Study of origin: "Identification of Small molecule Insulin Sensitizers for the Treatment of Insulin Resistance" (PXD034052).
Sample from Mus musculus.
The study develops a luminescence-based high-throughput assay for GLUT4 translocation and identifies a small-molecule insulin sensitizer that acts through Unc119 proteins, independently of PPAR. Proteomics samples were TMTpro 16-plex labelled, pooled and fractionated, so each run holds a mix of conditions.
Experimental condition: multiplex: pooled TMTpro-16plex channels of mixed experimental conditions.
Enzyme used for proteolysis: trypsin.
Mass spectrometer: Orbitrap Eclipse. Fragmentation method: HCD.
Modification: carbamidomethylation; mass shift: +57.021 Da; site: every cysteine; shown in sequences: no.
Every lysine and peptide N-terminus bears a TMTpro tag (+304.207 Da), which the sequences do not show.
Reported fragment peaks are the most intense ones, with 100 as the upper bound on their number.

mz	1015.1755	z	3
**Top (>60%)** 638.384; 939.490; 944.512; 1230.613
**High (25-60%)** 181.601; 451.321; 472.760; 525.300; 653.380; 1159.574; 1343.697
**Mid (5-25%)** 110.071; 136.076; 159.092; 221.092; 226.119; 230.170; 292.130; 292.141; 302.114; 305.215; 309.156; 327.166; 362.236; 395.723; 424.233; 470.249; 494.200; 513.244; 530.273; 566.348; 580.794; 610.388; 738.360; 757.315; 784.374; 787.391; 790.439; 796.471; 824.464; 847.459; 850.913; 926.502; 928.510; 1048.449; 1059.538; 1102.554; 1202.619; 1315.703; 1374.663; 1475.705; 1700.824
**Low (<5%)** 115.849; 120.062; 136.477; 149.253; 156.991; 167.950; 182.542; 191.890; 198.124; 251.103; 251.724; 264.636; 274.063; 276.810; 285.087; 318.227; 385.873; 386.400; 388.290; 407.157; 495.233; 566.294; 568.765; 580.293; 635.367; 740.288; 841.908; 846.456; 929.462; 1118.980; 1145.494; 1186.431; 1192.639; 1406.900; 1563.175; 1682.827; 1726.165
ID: GYIWN[Deamidated]YGAIPQTWEDPGHSDK
How sure: near certain
Lower-ranked matches: none found
Modified residues: deamidation on N5; Monoisotopic mass: 3042.5009 Da; Precursor mass error: +1.2 ppm; Share of listed intensity explained: 81%; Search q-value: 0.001; Species: Mus musculus; Precursor neutral mass: 3042.505 Da
Fragment assignments:
- immonium H, 110.071
- immonium Y, 136.076
- immonium W, 159.092
- internal PQ-CO, 198.124
- internal YG, 221.092
- internal PQ, 226.119
- internal YGA, 292.130
- internal PGH, 292.141
- internal WN[Deamidated], 302.114
- whole tag, 305.215
- internal PQT-H2O, 309.156
- internal PQT, 327.166
- b1+, 362.236
- y4++, 395.723
- internal N[Deamidated]YGA, 407.157
- y5++, 424.233
- y1+, 451.321
- y6++, 472.760
- internal PGHSD, 494.200
- internal PQTW, 513.244
- b2+, 525.300
- y7++, 530.273
- y2+, 566.348
- a3+, 610.388
- y3-H2O+, 635.367
- b3+, 638.384
- y3+, 653.380
- y10++, 738.360
- internal PQTWED, 757.315
- y4+, 790.439
- a4+, 796.471
- b4+, 824.464
- y12-H2O++, 841.908
- y5+, 847.459
- y12++, 850.913
- y6-H2O+, 926.502
- b5+, 939.490
- y6+, 944.512
- y7+, 1059.538
- b6+, 1102.554
- b7+, 1159.574
- a8+, 1202.619
- b8+, 1230.613
- a9+, 1315.703
- b9+, 1343.697
- y9+, 1374.663
- y10+, 1475.705
- y12+, 1700.824